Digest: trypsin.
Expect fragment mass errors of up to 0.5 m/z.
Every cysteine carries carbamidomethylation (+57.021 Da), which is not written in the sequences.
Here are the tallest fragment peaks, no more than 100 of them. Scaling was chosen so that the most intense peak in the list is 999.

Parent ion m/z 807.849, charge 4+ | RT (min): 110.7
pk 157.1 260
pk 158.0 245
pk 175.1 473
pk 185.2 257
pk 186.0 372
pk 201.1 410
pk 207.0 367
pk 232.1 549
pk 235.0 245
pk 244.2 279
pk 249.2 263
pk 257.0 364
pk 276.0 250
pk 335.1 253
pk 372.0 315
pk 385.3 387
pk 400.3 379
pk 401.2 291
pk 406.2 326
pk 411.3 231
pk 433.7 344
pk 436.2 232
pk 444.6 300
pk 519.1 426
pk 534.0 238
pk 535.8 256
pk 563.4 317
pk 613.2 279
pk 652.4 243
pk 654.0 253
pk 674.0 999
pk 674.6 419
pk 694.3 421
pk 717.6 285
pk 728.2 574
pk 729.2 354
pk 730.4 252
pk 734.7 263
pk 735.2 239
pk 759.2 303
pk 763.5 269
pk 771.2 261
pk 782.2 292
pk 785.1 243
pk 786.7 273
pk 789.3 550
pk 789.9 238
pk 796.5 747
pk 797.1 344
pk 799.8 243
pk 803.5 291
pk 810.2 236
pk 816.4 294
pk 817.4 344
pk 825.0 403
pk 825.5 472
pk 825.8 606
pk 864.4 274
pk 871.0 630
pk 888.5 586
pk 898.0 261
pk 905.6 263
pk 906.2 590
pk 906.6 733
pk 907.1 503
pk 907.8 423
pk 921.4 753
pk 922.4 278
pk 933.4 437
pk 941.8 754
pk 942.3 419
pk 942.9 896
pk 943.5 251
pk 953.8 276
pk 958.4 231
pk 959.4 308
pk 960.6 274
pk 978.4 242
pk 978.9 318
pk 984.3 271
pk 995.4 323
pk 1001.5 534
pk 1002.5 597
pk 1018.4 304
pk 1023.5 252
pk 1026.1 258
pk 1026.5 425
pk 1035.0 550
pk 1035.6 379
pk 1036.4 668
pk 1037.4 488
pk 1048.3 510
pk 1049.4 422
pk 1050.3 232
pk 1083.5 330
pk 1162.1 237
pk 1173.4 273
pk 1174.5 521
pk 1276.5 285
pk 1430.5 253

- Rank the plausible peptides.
    DIRVEDCCLNAAYAFQEHDGGLCQACR 0.99

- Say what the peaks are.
  674.0 [b11++]; 921.4 [y8]; 906.6 [y15++]; 1036.4 [y9]; 888.5 [b7]; 789.3 [y13++ or y6-H2O]; 1048.3 [b8]; 1037.4 [y9 isotope]; 175.1 [y1]; 1049.4 [b8 isotope]; 694.3 [y5]; 942.3 [y16++]; 201.1 [a2]; 825.0 [y14++]; 385.3 [b3]; 406.2 [y3]; 803.5 [p-H2O++++]; 613.2 [b5]; 922.4 [y8 isotope]; 864.4 [y7]; 1173.4 [y10]; 157.1 [y1-H2O]; 1430.5 [y12]; 335.1 [y2]; 1162.1 [y20-H2O++]